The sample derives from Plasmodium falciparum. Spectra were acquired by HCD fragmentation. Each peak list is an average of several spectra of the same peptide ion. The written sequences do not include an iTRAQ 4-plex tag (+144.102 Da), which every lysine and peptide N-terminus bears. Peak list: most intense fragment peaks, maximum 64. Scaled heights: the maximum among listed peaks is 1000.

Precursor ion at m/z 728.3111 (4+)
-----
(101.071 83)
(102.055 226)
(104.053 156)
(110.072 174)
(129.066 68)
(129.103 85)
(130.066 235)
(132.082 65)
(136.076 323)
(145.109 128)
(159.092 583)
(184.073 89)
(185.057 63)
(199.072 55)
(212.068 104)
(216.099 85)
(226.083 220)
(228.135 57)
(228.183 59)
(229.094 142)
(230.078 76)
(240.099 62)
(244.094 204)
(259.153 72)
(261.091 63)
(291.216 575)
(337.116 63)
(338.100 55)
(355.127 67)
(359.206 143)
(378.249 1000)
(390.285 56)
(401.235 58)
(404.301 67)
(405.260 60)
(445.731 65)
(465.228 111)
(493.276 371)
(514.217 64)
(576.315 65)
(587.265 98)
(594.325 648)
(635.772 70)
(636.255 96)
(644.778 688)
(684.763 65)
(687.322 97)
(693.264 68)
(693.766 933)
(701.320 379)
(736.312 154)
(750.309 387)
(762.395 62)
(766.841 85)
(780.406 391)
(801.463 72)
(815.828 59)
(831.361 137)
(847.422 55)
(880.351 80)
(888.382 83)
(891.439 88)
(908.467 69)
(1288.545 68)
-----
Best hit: VDTRES[+79.9663]DEDDLMENEQWTDSK (likely) or VDT[+79.9663]RESDEDDLMENEQWTDSK (unlikely)
Same sequence; the site is what is uncertain.
Fragment matches for the leading candidate: [(101.071, "Imm-Q"), (102.055, "Imm-E"), (104.053, "Imm-M"), (145.109, "tag ion"), (159.092, "Imm-W"), (216.099, "int(EN-CO)"), (226.083, "int(EN-H2O)"), (244.094, "int(EN)"), (261.091, "int(ME)"), (291.216, "y1"), (359.206, "b2"), (378.249, "y2"), (445.731, "y6-H2O^2"), (465.228, "b7-H3PO4^2"), (493.276, "y3"), (514.217, "b7^2"), (576.315, "y4-H2O"), (587.265, "b9-H3PO4^2"), (594.325, "y4"), (636.255, "b9^2"), (644.778, "b10-H3PO4^2"), (684.763, "b10-H2O^2"), (693.766, "b10^2"), (701.320, "b11-H3PO4^2"), (750.309, "b11^2"), (762.395, "y5-H2O"), (766.841, "b12-H3PO4^2"), (780.406, "y5"), (815.828, "b12^2"), (831.361, "b13-H3PO4^2"), (880.351, "b13^2"), (888.382, "b14-H3PO4^2"), (891.439, "y6-NH3"), (908.467, "y6"), (1288.545, "b10-H3PO4")]